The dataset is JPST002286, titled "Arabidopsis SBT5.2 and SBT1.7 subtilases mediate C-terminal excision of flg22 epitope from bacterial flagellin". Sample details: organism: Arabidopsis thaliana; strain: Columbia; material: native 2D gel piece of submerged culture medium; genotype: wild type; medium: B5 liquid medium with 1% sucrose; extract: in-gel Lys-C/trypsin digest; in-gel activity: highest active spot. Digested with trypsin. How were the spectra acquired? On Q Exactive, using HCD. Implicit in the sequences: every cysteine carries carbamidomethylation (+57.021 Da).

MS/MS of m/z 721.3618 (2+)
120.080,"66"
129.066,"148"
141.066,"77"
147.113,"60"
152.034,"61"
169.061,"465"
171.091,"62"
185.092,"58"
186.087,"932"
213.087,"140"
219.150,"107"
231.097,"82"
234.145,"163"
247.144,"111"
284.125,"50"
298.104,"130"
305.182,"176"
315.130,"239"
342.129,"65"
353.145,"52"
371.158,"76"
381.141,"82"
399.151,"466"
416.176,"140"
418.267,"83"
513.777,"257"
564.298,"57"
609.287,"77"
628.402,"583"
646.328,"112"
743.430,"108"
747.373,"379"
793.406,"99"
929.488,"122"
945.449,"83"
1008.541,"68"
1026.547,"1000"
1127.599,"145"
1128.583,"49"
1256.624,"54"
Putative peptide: GQETPGEDPLLASK (confidence 99%)
Mods: none
Elemental formula: C61H100N16O24
Theoretical neutral mass: 1440.7096 Da
Precursor mass error: -0.4 ppm
Matched intensity: 78%
Backbone bonds with an ion: 10 of 13
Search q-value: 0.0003
Annotated peaks:
120.080,"66" "?"
129.066,"148" "?"
141.066,"77" "?"
147.113,"60" "y1+"
152.034,"61" "?"
169.061,"465" "b2-NH3+"
171.091,"62" "?"
185.092,"58" "internal-DP-CO"
186.087,"932" "b2+"
213.087,"140" "internal-DP"
219.150,"107" "?"
231.097,"82" "internal-ET"
234.145,"163" "y2+"
247.144,"111" "?"
284.125,"50" "internal-PGE"
298.104,"130" "b3-NH3+"
305.182,"176" "y3+"
315.130,"239" "b3+"
342.129,"65" "internal-EDP"
353.145,"52" "?"
371.158,"76" "?"
381.141,"82" "?"
399.151,"466" "b4-NH3+"
416.176,"140" "b4+"
418.267,"83" "y4+"
513.777,"257" "y10++"
564.298,"57" "y11++"
609.287,"77" "internal-PGEDPL"
628.402,"583" "y6+"
646.328,"112" "?"
743.430,"108" "y7+"
747.373,"379" "?"
793.406,"99" "?"
929.488,"122" "y9+"
945.449,"83" "?"
1008.541,"68" "y10-H2O+"
1026.547,"1000" "y10+"
1127.599,"145" "y11+"
1128.583,"49" "?"
1256.624,"54" "?"